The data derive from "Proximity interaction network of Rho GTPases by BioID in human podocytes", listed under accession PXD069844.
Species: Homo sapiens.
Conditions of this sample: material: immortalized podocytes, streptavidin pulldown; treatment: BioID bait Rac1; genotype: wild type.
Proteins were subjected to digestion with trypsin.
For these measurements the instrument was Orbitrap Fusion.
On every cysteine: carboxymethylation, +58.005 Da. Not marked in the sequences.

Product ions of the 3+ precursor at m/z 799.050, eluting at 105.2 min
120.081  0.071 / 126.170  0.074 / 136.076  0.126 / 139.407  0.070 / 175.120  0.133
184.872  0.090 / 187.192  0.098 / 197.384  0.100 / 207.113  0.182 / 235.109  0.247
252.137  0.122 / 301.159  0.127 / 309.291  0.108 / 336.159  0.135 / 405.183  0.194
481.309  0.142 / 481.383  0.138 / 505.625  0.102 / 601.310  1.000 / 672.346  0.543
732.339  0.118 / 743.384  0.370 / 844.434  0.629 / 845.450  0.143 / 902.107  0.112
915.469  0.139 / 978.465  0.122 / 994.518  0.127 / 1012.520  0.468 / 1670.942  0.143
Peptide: AYTSPLIDM[+15.9949]FNNPATAAPNSQR
Probability correct: 90%
Modifications: oxidation on M9
Theoretical neutral mass: 2394.1274 Da
Explained intensity: 75%
Protein: BAR/IMD domain-containing adapter protein 2-like 1 (BAIAP2L1, Q9UHR4)
Taxon: Homo sapiens
Neutral mass: 2394.128 Da
Order taken from the database: A1-Y2, S4-N12, P18-Q21
Identified fragments: y5 (601.310), y8 (844.434), y6 (672.346), y10 (1012.520), y7 (743.384), b2 (235.109), b4-H2O (405.183), a2 (207.113), y9 (915.469), b3 (336.159), y1 (175.120), y10-H2O (994.518), y5(2+) (301.159), immonium Y (136.076), y18-NH3(2+) (978.465), immonium F (120.081)